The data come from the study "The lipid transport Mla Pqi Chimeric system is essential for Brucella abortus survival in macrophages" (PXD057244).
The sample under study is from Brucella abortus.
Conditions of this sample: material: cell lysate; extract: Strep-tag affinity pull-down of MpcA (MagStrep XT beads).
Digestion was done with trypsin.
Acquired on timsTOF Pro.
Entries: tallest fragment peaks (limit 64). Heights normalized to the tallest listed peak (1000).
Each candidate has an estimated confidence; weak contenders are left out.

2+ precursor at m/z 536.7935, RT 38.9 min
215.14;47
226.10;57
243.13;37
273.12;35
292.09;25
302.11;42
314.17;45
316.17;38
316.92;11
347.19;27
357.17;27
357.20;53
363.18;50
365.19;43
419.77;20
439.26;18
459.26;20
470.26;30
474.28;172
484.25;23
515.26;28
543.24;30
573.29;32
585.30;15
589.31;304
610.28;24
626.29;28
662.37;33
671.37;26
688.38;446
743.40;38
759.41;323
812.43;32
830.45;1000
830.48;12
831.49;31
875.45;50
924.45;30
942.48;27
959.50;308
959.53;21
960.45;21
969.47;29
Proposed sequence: IEAAVDWLR 99%
Modified residues: none; Monoisotopic mass: 1071.5713 Da; Explained intensity: 75%; From protein: Elongation factor Ts (tsf, Q57CX8); Residues: 33-41; Neutral mass: 1071.572 Da
Interpreted peaks:
  830.45 y7
  688.38 y5
  759.41 y6
  959.50 y8
  589.31 y4
  474.28 y3
  215.14 a2
  314.17 b3
  302.11 DW internal
  243.13 b2
  812.43 y7-H2O
  942.48 y8-NH3